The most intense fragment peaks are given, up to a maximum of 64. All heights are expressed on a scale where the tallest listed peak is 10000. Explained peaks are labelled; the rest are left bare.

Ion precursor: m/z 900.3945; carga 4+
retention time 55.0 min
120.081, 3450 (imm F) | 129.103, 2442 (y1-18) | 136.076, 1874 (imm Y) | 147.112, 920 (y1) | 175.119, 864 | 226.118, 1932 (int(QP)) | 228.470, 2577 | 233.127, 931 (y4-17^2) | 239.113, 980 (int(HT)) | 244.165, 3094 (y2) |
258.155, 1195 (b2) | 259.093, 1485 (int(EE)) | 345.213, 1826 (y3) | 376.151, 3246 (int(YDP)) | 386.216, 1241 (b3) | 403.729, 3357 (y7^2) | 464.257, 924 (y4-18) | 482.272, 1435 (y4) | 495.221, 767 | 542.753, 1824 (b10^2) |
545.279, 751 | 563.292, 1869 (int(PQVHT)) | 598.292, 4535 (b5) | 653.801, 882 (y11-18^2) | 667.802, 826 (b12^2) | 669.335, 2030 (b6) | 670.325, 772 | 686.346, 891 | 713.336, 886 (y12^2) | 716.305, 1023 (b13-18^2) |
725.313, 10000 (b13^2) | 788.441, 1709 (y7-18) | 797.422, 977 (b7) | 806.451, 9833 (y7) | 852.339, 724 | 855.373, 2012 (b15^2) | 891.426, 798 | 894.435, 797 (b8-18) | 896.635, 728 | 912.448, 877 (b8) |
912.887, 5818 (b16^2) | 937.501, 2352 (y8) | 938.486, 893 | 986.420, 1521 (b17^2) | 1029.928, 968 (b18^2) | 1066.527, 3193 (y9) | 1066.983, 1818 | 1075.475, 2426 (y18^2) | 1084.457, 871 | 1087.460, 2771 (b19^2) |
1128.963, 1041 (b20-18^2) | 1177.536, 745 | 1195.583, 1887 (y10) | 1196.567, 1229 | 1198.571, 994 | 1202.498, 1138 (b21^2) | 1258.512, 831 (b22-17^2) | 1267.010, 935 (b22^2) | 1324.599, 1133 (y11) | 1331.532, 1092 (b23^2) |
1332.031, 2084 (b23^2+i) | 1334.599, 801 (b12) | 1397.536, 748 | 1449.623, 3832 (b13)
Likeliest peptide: TRQPDAKDGDSYDPYDFSDTEEEMPQVHTPK
Certainty: near certain
Mods: none | Formula: C153H224N40O59S | Monoisotopic mass: 3597.5478 Da | Intensity explained: 87% | Bonds covered: 23 of 30 | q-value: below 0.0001 | Stretches of unproven order: T1-R2, P4-D5, G9-D10, S11-Y12, P14-Y15, P25-V27

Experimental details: The biological source of the sample is Homo sapiens. Sample details: strain: HEK-293T; material: nuclear extract; extract: mNeonGreen-Trap immunoprecipitation. Protease for the digest: trypsin. Acquisition: HCD on Orbitrap Exploris 480.